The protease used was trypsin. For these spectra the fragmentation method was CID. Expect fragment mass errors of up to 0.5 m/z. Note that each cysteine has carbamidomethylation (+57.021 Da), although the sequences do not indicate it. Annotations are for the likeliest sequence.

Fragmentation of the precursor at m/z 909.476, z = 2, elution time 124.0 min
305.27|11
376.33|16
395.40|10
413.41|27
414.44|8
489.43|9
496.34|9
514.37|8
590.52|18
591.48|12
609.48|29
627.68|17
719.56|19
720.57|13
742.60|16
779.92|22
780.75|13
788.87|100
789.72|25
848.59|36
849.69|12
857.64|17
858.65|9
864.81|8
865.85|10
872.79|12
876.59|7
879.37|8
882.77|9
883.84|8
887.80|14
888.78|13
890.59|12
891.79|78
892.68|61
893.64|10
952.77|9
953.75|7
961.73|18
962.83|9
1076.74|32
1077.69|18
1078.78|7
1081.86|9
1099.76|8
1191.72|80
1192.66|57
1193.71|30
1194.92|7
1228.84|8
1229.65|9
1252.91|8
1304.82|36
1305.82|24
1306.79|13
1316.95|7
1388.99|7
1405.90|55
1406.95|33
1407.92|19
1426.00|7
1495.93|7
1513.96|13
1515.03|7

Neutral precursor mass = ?
Evaluating 2 × (m/z − 1.00728) gives 1816.937 Da.

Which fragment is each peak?
305.27 (y3), 376.33 (y4), 395.40 (b3-H2O), 413.41 (b3), 414.44 (b3 M+1), 489.43 (y5), 514.37 (b4), 590.52 (y6), 609.48 (b5-H2O), 627.68 (b5), 719.56 (y7), 742.60 (b6), 788.87 (y14^2), 848.59 (y8), 849.69 (y8 M+1), 857.64 (b7), 858.65 (b7 M+1), 961.73 (y9), 962.83 (y9 M+1), 1076.74 (y10), 1077.69 (y10 M+1), 1099.76 (b9), 1191.72 (y11), 1192.66 (y11 M+1), 1228.84 (b10), 1304.82 (y12), 1305.82 (y12 M+1), 1405.90 (y13), 1406.95 (y13 M+1), 1426.00 (b12-NH3), 1495.93 (b13-H2O), 1513.96 (b13), 1515.03 (b13 M+1)

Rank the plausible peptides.
LEK(ac)TIDDLEETLASAK - 90%